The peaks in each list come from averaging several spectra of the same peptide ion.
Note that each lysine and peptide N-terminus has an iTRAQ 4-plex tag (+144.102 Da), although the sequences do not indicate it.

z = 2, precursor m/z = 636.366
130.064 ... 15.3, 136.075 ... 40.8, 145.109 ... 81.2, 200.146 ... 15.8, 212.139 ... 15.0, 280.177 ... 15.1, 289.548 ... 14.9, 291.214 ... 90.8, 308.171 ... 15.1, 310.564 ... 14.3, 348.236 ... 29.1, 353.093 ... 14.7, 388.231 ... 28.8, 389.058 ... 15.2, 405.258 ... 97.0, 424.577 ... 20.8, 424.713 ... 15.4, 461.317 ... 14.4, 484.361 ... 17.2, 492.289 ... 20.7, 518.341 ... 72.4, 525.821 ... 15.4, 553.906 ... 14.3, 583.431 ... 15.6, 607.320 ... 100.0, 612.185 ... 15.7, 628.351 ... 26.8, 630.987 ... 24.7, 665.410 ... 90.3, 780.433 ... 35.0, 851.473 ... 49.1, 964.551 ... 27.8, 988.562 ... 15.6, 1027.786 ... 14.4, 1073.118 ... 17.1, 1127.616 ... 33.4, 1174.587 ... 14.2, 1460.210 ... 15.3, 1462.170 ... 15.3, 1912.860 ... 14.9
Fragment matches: b4 607.320 | y2 405.258 | y1 291.214 | y4 665.410 | tag ion 145.109 | y3 518.341 | y6 851.473 | immonium Y 136.075 | y5 780.433 | y2-NH3 388.231 | y7 964.551 | b3 492.289 | a1 280.177 | b1 308.171
Peptide matches:
* YLADFINK, 0.99
Modified residues: only the fixed ones
Chemical formula: C55[13C]6H94N12[15N]2O15
Order not fixed by the main ion series: none

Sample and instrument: Taxonomy: Plasmodium falciparum. The experiment used HCD for fragmentation.